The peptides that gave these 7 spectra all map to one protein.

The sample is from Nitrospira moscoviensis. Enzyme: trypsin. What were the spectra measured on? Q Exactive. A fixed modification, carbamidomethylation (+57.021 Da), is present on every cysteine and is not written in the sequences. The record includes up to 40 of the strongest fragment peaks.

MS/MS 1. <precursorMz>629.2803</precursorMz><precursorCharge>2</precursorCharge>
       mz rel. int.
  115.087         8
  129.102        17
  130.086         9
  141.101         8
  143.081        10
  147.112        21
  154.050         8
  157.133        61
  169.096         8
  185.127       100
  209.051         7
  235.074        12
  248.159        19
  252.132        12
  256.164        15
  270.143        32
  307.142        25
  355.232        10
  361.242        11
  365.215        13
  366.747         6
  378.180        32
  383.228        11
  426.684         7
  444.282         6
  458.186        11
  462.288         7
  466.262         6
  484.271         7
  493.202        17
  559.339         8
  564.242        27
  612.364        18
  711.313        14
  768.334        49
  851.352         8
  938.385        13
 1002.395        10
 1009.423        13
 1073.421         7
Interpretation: IAASM[Oxidation]GFADACK, 0.99
Ions assigned: 115.087 -> internal-AA-CO, 129.102 -> y(1)-H2O, 130.086 -> y(1)-NH3, 143.081 -> internal-AA, 147.112 -> y(1), 157.133 -> a(2), 185.127 -> b(2), 235.074 -> internal-SM[Oxidation], 256.164 -> b(3), 307.142 -> y(2), 378.180 -> y(3), 458.186 -> y(8) 2+, 493.202 -> y(4), 564.242 -> y(5), 711.313 -> y(6), 768.334 -> y(7), 1002.395 -> y(9), 1073.421 -> y(10)

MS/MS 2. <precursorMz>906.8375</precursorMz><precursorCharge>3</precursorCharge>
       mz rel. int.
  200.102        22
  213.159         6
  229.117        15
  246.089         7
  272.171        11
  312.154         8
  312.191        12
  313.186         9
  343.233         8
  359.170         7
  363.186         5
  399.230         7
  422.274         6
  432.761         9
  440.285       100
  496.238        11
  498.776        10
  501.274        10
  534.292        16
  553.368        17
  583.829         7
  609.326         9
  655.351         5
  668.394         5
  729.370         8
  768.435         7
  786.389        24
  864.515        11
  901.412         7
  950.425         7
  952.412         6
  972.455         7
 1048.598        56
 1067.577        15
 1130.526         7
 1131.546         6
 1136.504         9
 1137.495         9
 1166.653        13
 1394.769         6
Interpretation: NKGVQQLLDAVVEYLPSPVDIPPVK, 0.99
Ions assigned: 229.117 -> internal-LD, 272.171 -> a(3), 312.154 -> internal-PVD, 343.233 -> y(3), 399.230 -> b(4), 422.274 -> y(4)-H2O, 432.761 -> y(8) 2+, 440.285 -> y(4), 496.238 -> internal-PSPVD, 498.776 -> b(9) 2+, 534.292 -> b(10) 2+, 553.368 -> y(5), 583.829 -> b(11) 2+, 609.326 -> internal-PSPVDI, 655.351 -> b(6), 668.394 -> y(6), 768.435 -> b(7), 864.515 -> y(8), 1048.598 -> y(10), 1067.577 -> b(10), 1166.653 -> b(11), 1394.769 -> b(13)

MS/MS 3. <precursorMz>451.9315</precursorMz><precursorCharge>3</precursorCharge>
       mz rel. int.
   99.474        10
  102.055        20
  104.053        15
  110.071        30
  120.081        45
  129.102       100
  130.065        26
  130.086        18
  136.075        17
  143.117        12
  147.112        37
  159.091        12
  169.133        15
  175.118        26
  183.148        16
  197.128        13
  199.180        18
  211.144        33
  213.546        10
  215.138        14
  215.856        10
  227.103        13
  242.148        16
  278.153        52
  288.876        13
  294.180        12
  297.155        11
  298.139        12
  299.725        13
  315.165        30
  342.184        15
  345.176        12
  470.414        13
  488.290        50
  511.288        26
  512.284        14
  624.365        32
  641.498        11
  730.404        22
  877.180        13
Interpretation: KADPVLLEPIMK, 0.99
Ions assigned: 102.055 -> Imm-E, 104.053 -> Imm-M, 129.102 -> y(1)-H2O, 130.086 -> y(1)-NH3, 147.112 -> y(1), 278.153 -> y(2), 297.155 -> b(3)-H2O, 298.139 -> b(3)-NH3, 315.165 -> b(3), 342.184 -> internal-PIM, 488.290 -> y(4), 511.288 -> b(5), 624.365 -> b(6)

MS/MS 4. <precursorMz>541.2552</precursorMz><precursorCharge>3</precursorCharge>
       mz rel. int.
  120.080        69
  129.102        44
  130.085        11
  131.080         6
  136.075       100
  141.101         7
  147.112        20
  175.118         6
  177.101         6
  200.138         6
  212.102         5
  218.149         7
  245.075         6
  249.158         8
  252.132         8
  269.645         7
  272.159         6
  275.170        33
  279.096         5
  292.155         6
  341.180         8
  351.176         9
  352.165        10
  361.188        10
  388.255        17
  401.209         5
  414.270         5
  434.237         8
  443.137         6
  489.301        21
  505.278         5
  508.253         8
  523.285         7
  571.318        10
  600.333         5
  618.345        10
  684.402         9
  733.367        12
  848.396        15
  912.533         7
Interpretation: MKGFFYDDETLGAK, 0.99
Ions assigned: 120.080 -> Imm-F, 129.102 -> y(1)-H2O, 130.085 -> y(1)-NH3, 136.075 -> Imm-Y, 147.112 -> y(1), 200.138 -> y(2)-H2O, 218.149 -> y(2), 245.075 -> internal-DE, 272.159 -> internal-TLG, 275.170 -> y(3), 279.096 -> internal-YD, 352.165 -> internal-GFF, 388.255 -> y(4), 489.301 -> y(5), 600.333 -> y(6)-H2O, 618.345 -> y(6), 733.367 -> y(7), 848.396 -> y(8)

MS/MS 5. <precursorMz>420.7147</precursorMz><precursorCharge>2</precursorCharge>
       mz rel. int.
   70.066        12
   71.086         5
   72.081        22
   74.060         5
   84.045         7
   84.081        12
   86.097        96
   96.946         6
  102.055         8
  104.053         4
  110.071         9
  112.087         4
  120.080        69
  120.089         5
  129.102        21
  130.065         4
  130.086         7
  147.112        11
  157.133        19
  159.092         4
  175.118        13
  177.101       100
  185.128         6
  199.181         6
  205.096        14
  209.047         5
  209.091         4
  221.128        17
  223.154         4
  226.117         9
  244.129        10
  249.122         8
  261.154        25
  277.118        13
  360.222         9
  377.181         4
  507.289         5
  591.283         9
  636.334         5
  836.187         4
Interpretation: GFEFVNK, 0.99
Ions assigned: 72.081 -> Imm-V, 84.045 -> Imm-E-H2O, 84.081 -> Imm-K-NH3, 102.055 -> Imm-E, 120.080 -> Imm-F, 129.102 -> y(1)-H2O, 130.086 -> y(1)-NH3, 147.112 -> y(1), 177.101 -> a(2), 205.096 -> b(2), 244.129 -> y(2)-NH3, 249.122 -> internal-FE-CO, 261.154 -> y(2), 277.118 -> internal-FE, 360.222 -> y(3), 507.289 -> y(4), 636.334 -> y(5)

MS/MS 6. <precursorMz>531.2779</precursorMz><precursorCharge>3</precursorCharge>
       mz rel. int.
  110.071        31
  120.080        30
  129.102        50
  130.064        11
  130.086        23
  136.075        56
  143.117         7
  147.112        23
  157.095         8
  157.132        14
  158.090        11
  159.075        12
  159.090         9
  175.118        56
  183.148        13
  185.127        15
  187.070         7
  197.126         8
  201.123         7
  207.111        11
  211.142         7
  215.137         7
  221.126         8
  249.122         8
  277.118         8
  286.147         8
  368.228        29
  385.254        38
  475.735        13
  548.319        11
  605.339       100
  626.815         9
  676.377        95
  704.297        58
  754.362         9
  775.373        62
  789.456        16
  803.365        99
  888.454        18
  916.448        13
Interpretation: ERMETGVIAGYPLR, 0.99
Ions assigned: 129.102 -> internal-GV-CO, 136.075 -> Imm-Y, 157.095 -> internal-GV, 157.132 -> internal-IA-CO, 158.090 -> y(1)-NH3, 159.075 -> internal-TG, 175.118 -> y(1), 183.148 -> internal-PL-CO, 185.127 -> internal-IA, 211.142 -> internal-PL, 286.147 -> b(2), 368.228 -> y(3)-NH3, 385.254 -> y(3), 548.319 -> y(4), 605.339 -> y(5), 676.377 -> y(6), 704.297 -> b(6), 775.373 -> a(7), 789.456 -> y(7), 803.365 -> b(7), 888.454 -> a(8), 916.448 -> b(8)

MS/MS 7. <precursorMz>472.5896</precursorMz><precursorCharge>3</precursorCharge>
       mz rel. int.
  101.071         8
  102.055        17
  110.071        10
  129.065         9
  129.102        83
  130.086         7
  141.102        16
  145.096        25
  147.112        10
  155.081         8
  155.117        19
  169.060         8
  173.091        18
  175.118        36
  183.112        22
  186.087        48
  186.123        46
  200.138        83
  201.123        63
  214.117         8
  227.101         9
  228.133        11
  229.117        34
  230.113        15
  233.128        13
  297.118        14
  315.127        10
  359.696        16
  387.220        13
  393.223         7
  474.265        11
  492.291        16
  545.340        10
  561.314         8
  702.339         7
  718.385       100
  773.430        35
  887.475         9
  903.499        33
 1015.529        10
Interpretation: VEANVGKPEVAFR, 0.99
Ions assigned: 102.055 -> Imm-E, 175.118 -> y(1), 201.123 -> a(2), 229.117 -> b(2), 297.118 -> internal-EAN-H2O, 315.127 -> internal-EAN, 359.696 -> y(6) 2+, 393.223 -> y(3), 492.291 -> y(4), 718.385 -> y(6), 903.499 -> y(8)
Further peaks fit a co-eluting peptide: NITAGANPMEIKR/3 at m/z 472.25, with 228.133 -> b(2), 545.340 -> y(4), 773.430 -> y(6), 887.475 -> y(7), 1015.529 -> y(9)

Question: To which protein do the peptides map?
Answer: Elongation factor G (fusA, A0A0K2G9I2).

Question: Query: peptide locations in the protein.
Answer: MKGFFYDDETLGAK (181-194), NKGVQQLLDAVVEYLPSPVDIPPVK (265-289), VEANVGKPEVAFR (471-483), GFEFVNK (521-527), ERMETGVIAGYPLR (547-560), IAASMGFADACK (583-594), KADPVLLEPIMK (595-606).

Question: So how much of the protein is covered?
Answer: Of the 693 residues in the protein, the peptides cover 97, or 14%.